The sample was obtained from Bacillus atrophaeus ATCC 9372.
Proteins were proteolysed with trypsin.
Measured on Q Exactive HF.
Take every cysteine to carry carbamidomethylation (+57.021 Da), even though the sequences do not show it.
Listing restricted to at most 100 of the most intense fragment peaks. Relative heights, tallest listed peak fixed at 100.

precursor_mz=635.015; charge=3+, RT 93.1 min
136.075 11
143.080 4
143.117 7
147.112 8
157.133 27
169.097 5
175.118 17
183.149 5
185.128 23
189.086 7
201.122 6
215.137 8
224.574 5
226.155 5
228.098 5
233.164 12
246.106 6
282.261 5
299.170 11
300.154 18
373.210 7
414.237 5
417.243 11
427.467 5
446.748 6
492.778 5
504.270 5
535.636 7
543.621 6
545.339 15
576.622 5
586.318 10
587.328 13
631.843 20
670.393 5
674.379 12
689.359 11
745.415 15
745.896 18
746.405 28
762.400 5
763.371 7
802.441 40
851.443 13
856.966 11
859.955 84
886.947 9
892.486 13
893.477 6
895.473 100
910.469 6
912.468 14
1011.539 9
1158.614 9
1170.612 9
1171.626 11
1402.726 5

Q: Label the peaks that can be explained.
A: y1 = 175.118, y3 = 417.243, y4 = 545.339, y5 = 674.379, y6 = 745.415, y6++ = 373.210, y7 = 892.486, y7++ = 446.748, y10++ = 631.843, y11++ = 689.359, y12++ = 745.896, y13++ = 802.441, y14++ = 859.955, y15++ = 895.473, b2 = 185.128, b3 = 300.154, b8 = 912.468, b9 = 1011.539, b10 = 1158.614, y14-NH3++ = 851.443, y15-NH3++ = 886.947, a2 = 157.133

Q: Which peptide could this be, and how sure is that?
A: IADLLDRDVFAEKLER
Chance of being right: 0.99

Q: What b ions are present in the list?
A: b2, b3, b8, b9 and b10.